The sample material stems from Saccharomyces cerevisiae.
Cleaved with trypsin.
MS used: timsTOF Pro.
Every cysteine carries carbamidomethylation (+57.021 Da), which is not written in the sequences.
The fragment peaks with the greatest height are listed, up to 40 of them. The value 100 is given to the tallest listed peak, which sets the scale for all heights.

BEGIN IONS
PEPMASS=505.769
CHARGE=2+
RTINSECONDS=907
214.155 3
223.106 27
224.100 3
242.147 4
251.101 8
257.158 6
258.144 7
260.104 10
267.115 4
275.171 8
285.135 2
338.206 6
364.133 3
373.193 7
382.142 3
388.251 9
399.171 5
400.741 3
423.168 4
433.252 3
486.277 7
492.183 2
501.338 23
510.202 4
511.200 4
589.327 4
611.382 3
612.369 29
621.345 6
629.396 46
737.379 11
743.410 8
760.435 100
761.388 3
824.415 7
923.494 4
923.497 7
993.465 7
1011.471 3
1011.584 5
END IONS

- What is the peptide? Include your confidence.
  SYMQILQK (prob. 0.99)

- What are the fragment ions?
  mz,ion
760.435,y6
629.396,y5
612.369,y5-17
223.106,a2
501.338,y4
260.104,int. MQ
388.251,y3
251.101,b2
743.410,y6-17
275.171,y2
258.144,y2-17
923.497,y7
257.158,y2-18
423.168,int. YMQ
510.202,b4
242.147,int. QI
364.133,b3-18
214.155,int. QI-28
382.142,b3